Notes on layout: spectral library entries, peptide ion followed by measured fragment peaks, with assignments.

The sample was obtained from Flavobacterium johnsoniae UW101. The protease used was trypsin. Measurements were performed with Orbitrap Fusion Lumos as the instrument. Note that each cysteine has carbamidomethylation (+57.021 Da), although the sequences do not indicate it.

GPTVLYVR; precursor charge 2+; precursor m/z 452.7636
(110.070,13)
(120.080,12)
(127.086,42) (a2)
(129.101,11)
(130.064,7)
(130.085,8)
(136.075,8) (imm Y)
(143.117,20)
(147.112,11)
(155.081,29) (b2)
(155.117,15)
(171.112,17)
(173.128,9) (int. TV-CO)
(175.118,26) (y1)
(183.112,14) (int. TV-H2O)
(185.164,19) (int. VL-CO)
(195.076,9)
(201.122,6) (int. TV)
(210.123,6)
(211.107,8)
(213.158,7) (int. VL)
(238.117,26) (b3-H2O)
(249.157,6) (int. LY-CO)
(256.128,21) (b3)
(257.159,13) (y2-NH3)
(274.186,9) (y2)
(277.153,6) (int. LY)
(286.175,6)
(296.196,7)
(309.190,10)
(310.117,12)
(338.113,7)
(376.221,6) (int. VLY)
(420.222,10) (y3-NH3)
(437.249,41) (y3)
(550.332,100) (y4)
(649.400,62) (y5)
(693.354,12)
(750.447,63) (y6)
(760.430,7)
Match probability: 99%

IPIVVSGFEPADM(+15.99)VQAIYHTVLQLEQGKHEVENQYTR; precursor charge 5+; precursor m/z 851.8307
(171.112,24)
(183.148,30) (a2)
(211.143,50) (b2)
(263.068,24) (int. DM(+15.99))
(284.123,49) (int. PAD)
(310.211,71) (int. PIV)
(409.279,46) (int. PIVV)
(423.295,40) (b4)
(431.158,36) (int. PADM(+15.99))
(522.363,25) (b5)
(588.273,34) (y9++)
(648.405,19) (b7-H2O)
(666.416,26) (b7)
(681.329,47) (y5)
(700.399,24)
(729.320,18)
(810.373,44) (y6)
(813.484,34) (b8)
(829.428,20)
(829.657,29)
(865.924,21) (y14++)
(909.439,66) (y7)
(923.463,43)
(942.524,72) (b9)
(986.491,47) (y16++)
(1036.029,24) (y17++)
(1036.528,37) (y17++ 13C)
(1038.481,79) (y8)
(1078.542,22)
(1086.549,49) (y18++)
(1105.546,17)
(1155.077,53) (y19++)
(1175.537,100) (y9)
(1236.611,43) (y20++)
(1328.665,18) (y22++)
(1360.653,43) (y11)
(1384.690,20)
(1393.700,18)
(1489.711,17)
(1617.748,18) (y13)
Match probability: 98%